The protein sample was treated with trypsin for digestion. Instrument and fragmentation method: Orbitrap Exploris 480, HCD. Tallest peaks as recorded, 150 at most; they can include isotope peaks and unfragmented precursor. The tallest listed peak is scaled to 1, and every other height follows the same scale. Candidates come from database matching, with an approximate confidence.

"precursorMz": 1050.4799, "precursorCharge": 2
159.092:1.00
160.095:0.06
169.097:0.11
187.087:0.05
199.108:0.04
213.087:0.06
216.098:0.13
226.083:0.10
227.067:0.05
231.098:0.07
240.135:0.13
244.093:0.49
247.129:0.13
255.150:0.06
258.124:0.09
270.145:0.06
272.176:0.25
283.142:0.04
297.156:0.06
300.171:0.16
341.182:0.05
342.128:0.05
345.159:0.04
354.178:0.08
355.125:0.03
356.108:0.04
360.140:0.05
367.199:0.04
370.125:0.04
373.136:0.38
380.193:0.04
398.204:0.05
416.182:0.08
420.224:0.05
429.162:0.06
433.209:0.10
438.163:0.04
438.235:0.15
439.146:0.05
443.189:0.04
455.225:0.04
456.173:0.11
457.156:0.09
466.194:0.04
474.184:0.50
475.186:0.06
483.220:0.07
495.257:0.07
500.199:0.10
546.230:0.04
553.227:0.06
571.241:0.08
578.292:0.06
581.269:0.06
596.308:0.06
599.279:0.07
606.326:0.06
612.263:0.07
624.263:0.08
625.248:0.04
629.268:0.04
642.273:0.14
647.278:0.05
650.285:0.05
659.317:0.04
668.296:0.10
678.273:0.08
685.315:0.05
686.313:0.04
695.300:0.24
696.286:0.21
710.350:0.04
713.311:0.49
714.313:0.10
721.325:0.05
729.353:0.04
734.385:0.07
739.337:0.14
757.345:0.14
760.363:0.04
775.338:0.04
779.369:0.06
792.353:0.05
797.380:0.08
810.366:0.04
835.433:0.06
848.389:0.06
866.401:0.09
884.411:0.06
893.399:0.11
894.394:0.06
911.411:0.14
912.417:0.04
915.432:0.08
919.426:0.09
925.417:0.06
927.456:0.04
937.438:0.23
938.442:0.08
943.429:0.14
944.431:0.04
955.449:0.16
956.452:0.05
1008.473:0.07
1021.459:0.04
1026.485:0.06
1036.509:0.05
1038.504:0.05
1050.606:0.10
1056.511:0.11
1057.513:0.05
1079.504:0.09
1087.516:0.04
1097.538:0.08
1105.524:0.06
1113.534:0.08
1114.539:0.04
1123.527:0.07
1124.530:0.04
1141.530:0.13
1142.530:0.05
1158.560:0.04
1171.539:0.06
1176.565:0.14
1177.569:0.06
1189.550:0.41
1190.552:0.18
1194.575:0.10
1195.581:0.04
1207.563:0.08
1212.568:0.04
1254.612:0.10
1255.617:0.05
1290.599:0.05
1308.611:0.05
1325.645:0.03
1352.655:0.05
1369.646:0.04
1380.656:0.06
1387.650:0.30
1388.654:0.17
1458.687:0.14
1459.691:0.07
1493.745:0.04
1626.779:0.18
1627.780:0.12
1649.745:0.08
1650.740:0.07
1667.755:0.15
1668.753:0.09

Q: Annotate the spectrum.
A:
- y(2)+, 247.13
- y(3)+, 433.21
- y(8)+, 792.35
- y(9)+, 893.40
- y(11)+, 1021.46
- y(13)+, 1189.55
- y(14)+, 1290.60
- y(15)+, 1387.65
- y(16)+, 1458.69
- y(18)+, 1626.78
- b(2)+, 244.09
- b(3)+, 373.14
- b(4)+, 474.18
- b(5)+, 571.24
- b(6)+, 642.27
- b(7)+, 713.31
- b(8)+, 810.37
- b(9)+, 911.41
- b(10)+, 1008.47
- b(11)+, 1079.50
- b(13)+, 1207.56
- b(14)+, 1308.61
- b(19)+, 1667.76
- y(13)-H2O+, 1171.54
- y(15)-H2O+, 1369.65
- b(2)-H2O+, 226.08
- b(2)-NH3+, 227.07
- b(3)-H2O+, 355.13
- b(3)-NH3+, 356.11
- b(4)-H2O+, 456.17
- b(4)-NH3+, 457.16
- b(5)-H2O+, 553.23
- b(6)-H2O+, 624.26
- b(6)-NH3+, 625.25
- b(7)-H2O+, 695.30
- b(7)-NH3+, 696.29
- b(19)-H2O+, 1649.75
- a(2)+, 216.10
- a(7)+, 685.32
- internal PA, 169.10
- internal TP, 199.11
- internal ET-H2O, 213.09
- internal ET, 231.10
- internal PAA, 240.14
- internal AW, 258.12
- internal TPA, 270.15
- internal WL-CO, 272.18
- internal PAGA, 297.16
- internal WL, 300.17
- internal TPAA, 341.18
- internal EET-H2O, 342.13
- internal SAW, 345.16
- internal EET, 360.14
- internal APTP, 367.20
- internal PAGAT, 398.20
- internal PAAPT, 438.24
- internal PAGATG, 455.23
- internal PTPAGA, 495.26
- Imm-W, 159.09
- Imm-W isotope, 160.10
- b(4)+ isotope, 475.19
- a(7)+ isotope, 686.31
- b(7)+ isotope, 714.31
- b(9)+ isotope, 912.42
- y(13)+ isotope, 1190.55
- y(15)+ isotope, 1388.65
- y(16)+ isotope, 1459.69
- y(18)+ isotope, 1627.78
- b(19)-H2O+ isotope, 1650.74
- b(19)+ isotope, 1668.75

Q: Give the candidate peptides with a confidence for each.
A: NEETPAAPTPAGATGGSSAWLD
Conf.: 99%
Alternatives: none in contention

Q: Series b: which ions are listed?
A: b2, b3, b4, b5, b6, b7, b8, b9, b10, b11, b13, b14 and b19.

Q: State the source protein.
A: Mitochondrial antiviral-signaling protein (MAVS, Q7Z434), residues 385 to 406.